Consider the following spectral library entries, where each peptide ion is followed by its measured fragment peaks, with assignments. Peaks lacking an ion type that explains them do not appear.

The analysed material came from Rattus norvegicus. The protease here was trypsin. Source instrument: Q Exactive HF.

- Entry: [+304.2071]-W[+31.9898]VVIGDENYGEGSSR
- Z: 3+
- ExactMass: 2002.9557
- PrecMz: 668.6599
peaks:
136.076|28 = imm(Y)
175.119|19 = y1
244.093|9 = int. GEG
305.215|14 = tag ion
406.205|24 = y4
523.284|59 = b1
535.247|8 = y5
592.269|54 = y6
594.357|26 = a2
622.352|95 = b2
693.426|18 = a3
721.421|100 = b3
755.332|28 = y7
834.505|20 = b4
869.374|23 = y8
981.400|10 = y9-NH3
998.418|16 = y9
1006.551|10 = b6
1113.445|9 = y10
1153.443|17 = y11-NH3
1170.467|50 = y11
1283.549|14 = y12
$$$$
Conf.: 90%

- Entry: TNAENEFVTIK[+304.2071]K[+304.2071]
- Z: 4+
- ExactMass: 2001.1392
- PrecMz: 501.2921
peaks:
120.081|100 = imm(F)
216.098|11 = b2
287.135|6 = b3
305.214|22 = tag ion
315.130|4 = int. NAE
451.320|48 = y1
642.236|6 = b6-NH3
659.263|14 = b6
883.622|30 = y2
996.706|14 = y3
1097.755|55 = y4
1196.822|14 = y5
$$$$
Conf.: 99%

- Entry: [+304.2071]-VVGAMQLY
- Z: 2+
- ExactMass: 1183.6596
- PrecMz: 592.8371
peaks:
136.076|6 = imm(Y)
182.081|9 = y1
214.155|2 = int. QL-CO
242.150|1 = int. QL
260.106|8 = int. MQ
295.165|6 = y2
305.214|2 = tag ion
376.288|6 = a1
404.283|17 = b1
405.213|1 = y3-H2O
503.351|11 = b2
560.372|29 = b3
603.415|10 = a4
631.409|100 = b4
734.455|5 = a5
762.450|36 = b5
862.513|5 = a6
890.508|19 = b6
$$$$
Conf.: 99%